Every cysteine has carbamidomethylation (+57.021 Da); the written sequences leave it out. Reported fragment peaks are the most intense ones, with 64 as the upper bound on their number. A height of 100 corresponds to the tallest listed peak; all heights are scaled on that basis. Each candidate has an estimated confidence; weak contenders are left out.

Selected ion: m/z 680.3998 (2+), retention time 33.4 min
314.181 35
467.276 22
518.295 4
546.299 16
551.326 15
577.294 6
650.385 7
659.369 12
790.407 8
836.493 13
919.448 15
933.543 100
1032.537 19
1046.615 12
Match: EAILPSVVYIQK
Confidence in the match: 0.90
Next best: n/a
Mods: none | Molecular formula: C64H106N14O18 | Theoretical neutral mass: 1358.7810 Da | Explained intensity: 60% | Bond coverage: 5 of 11 | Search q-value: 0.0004 | Precursor neutral mass: 1358.785 Da | Residues the ladder does not order: E1-I3, S6-V7, Y9-K12
Marked peaks:
| m/z | ion |
|---|---|
| 551.326 | y4 |
| 650.385 | y5 |
| 836.493 | y7 |
| 933.543 | y8 |
| 467.276 | y8++ |
| 1046.615 | y9 |

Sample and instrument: Taxon: Arabidopsis thaliana. The sample: material: rosette leaf, StrepTactin affinity eluate. The sample was digested using trypsin. Recorded on Q Exactive.